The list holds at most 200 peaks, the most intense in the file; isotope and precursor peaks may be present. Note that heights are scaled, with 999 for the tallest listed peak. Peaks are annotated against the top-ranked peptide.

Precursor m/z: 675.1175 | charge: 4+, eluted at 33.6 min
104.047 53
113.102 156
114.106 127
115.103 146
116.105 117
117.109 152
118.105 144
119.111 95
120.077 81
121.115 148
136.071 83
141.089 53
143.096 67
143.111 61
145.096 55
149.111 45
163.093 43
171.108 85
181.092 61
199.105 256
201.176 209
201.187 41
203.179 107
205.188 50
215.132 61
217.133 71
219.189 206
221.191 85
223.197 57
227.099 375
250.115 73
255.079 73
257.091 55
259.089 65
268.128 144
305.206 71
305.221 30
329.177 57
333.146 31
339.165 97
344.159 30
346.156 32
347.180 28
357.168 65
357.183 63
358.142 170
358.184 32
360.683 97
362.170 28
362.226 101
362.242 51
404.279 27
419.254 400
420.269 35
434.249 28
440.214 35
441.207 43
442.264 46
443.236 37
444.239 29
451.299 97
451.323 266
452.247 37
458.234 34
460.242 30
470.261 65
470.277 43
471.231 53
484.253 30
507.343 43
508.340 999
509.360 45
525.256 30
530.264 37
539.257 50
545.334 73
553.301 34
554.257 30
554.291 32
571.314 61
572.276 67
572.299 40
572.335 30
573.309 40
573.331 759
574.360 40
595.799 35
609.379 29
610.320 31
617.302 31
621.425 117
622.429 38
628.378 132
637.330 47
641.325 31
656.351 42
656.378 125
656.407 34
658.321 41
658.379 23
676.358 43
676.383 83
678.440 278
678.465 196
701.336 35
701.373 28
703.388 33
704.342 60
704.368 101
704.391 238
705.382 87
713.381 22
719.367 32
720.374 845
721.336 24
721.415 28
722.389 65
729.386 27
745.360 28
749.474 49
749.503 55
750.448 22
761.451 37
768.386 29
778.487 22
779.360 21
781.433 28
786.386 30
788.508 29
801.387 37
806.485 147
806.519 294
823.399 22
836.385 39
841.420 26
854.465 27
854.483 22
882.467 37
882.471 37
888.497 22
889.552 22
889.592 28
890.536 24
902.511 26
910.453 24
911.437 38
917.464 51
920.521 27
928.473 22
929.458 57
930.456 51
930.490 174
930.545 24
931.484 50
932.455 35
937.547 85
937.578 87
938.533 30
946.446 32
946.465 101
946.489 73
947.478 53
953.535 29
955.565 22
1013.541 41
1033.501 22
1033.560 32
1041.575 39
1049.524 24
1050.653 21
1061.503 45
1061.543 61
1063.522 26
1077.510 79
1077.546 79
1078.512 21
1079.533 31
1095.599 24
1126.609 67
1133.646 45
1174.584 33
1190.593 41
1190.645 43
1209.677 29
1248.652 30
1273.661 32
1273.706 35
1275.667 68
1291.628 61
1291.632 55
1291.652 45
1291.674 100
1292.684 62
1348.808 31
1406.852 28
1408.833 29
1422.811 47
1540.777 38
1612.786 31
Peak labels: y1 451.323, y2 508.340, y3 621.425, y4 678.440, y5 749.474, y6 806.519, y7 937.547, b1 362.242, b2 419.254, b4 573.331, b5 720.374, b7 946.465, b8 1077.510, b9 1190.593, b10 1291.632, y7-NH3 920.521, b7-CH4SO 882.467, a4 545.334, internal PEM 358.142, internal MLTP 443.236, internal PTSAI 470.261, internal PEML 471.231, internal PEMLT 572.276, reporter ion 113.102, reporter ion 114.106, reporter ion 115.103, reporter ion 116.105, reporter ion 117.109, reporter ion 118.105, reporter ion 119.111, reporter ion 121.115, y3 M+1 622.429, b8 M+1 1078.512
Best candidate: (itraq8)-GGPGM(ox)PEMLTPTSAIMGAGLGK(itraq8), probability 98%
Molecular formula: C102[13C]14H197N29[15N]2O35S3
Theoretical neutral mass: 2696.4161 Da
Precursor error: +9.2 ppm
Backbone bonds with an ion: 15 of 21
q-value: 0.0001
Source protein: dihydroxy-acid dehydratase (Ahy_A04g021271, A0A445DJW8)
Location: 489-510

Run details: Organism(s): Arachis hypogaea. Sample conditions: run type: fraction series; material: shell; extract: high-pH reversed-phase peptide fraction; itraq channels: mixed treatment conditions. Proteolytic enzyme: trypsin. Which instrument? TripleTOF 5600.